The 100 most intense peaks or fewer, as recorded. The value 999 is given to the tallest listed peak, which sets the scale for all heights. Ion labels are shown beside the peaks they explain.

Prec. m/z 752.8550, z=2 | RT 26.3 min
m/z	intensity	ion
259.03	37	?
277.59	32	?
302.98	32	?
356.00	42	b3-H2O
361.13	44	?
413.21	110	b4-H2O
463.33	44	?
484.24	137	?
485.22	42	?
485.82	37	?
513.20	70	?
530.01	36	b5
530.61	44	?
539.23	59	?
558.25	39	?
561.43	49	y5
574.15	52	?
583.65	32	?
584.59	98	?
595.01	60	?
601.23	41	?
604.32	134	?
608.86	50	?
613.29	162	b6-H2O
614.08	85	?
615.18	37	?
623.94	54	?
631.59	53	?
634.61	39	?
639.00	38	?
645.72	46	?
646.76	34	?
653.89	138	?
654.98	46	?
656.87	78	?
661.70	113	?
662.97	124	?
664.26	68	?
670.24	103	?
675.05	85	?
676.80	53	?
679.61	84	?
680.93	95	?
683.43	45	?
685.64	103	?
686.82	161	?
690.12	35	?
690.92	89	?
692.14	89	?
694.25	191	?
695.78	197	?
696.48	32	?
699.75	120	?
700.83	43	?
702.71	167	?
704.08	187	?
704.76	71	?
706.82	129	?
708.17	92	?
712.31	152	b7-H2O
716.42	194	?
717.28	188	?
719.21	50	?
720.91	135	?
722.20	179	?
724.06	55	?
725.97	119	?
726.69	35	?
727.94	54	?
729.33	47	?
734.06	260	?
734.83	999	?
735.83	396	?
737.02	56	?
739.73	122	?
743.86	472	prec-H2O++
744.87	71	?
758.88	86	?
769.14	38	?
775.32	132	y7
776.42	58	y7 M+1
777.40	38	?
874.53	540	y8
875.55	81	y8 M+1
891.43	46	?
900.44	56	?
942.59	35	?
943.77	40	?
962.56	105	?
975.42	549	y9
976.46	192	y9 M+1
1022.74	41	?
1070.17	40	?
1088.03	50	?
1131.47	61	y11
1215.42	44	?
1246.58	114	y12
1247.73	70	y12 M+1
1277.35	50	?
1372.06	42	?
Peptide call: EEDGVTVDVVGEEK
P(correct): 0.90
Other candidates: nothing close
Modified residues: none | Calculated mass: 1503.6940 Da | Cleavages seen: 6 of 13 | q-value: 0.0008 | Protein match: Protease (B2M23_05825, A0AAC9QSS5) | Protein's organism: Eubacterium limosum | Neutral mass: 1503.695 Da

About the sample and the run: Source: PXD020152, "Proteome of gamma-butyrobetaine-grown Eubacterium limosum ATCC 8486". Sample origin: Eubacterium limosum. Experimental condition: strain: ATCC 8486; genome: CP019962.1; material: cells; treatment: gamma-butyrobetaine as growth substrate; dose: 50 mM; medium: defined anaerobic low salt medium. The peptides come from proteins digested with trypsin. Spectra were acquired on Orbitrap Fusion. Fragment masses are of low resolution, good to about 0.5 m/z.